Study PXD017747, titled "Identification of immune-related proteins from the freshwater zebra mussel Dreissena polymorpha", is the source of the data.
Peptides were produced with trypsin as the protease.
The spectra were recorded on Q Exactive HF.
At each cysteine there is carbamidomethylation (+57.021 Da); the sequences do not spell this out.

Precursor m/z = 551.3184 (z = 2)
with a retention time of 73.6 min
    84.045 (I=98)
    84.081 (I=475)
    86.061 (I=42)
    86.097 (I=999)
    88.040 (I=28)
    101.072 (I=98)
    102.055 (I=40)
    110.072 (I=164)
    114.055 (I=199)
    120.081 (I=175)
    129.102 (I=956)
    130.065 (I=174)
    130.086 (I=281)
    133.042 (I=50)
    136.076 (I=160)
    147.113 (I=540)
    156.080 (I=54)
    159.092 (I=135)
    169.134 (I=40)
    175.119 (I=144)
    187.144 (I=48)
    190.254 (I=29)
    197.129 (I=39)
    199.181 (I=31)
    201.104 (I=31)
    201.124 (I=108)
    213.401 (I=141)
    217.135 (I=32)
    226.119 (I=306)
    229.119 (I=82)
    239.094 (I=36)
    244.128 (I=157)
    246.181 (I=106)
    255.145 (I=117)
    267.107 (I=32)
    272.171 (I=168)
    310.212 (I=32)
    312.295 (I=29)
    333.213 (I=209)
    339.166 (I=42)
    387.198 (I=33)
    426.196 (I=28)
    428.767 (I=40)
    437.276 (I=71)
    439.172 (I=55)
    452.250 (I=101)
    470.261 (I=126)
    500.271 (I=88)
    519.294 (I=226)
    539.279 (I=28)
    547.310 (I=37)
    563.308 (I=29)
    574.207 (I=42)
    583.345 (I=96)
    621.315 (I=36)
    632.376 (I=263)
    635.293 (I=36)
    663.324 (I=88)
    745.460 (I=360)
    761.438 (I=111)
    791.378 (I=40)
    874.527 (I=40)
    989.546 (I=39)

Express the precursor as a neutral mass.
Evaluating 2 × (m/z − 1.00728) gives 1100.622 Da.

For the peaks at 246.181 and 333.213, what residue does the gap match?
The gap is 87.032, which matches serine (S), residue mass 87.032.

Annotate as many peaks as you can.
147.113	y1
246.181	y2
333.213	y3
519.294	y4
632.376	y5
745.460	y6
114.055	b1
470.261	b4
583.345	b5
129.102	y1-H2O
130.086	y1-NH3
428.767	y7-NH3²⁺
339.166	b3-H2O
452.250	b4-H2O
86.061	a1
244.128	int DK
84.081	imm(K-NH3)
86.097	imm(L/I)
88.040	imm(D)
159.092	imm(W)

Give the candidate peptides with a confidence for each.
(ac)-ADKLLWSVK (0.99)

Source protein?
Myotrophin (DPMN_006282, A0A9D4RXL2), residues 2 to 10.